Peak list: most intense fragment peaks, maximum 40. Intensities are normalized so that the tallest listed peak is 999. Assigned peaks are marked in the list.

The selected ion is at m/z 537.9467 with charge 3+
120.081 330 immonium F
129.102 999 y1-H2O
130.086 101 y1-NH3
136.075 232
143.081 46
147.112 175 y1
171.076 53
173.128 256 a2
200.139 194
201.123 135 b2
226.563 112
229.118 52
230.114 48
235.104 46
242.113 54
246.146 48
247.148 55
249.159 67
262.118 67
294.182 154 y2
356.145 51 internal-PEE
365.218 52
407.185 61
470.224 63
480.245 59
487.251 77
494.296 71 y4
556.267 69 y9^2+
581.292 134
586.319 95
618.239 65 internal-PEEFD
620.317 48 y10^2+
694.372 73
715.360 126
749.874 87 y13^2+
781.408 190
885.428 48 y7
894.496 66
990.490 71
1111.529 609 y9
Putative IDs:
- ISTAKPEEFDSLFK - secure, 99%
Mass error: -0.6 ppm
Share of listed intensity explained: 60%
Backbone bonds with an ion: 8 of 13
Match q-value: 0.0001
Residues whose order the peaks leave open: T3-A4, P6-E7, E8-D10, S11-L12
Probable co-eluting peptide: KETQVEISLTDAFK (3+, m/z 536.95): 365.218: y3, 480.245: y4, 487.251: b4, 581.292: y5, 586.319: b5, 694.372: y6, 715.360: b6, 781.408: y7, 894.496: y8

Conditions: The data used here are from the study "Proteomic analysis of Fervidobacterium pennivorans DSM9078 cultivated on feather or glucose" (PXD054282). The biological source of the sample is Fervidobacterium pennivorans DSM 9078. Sample conditions: strain: DSM 9078; genome: CP003260. Proteolysis was carried out with trypsin. The data come from Orbitrap Exploris 480.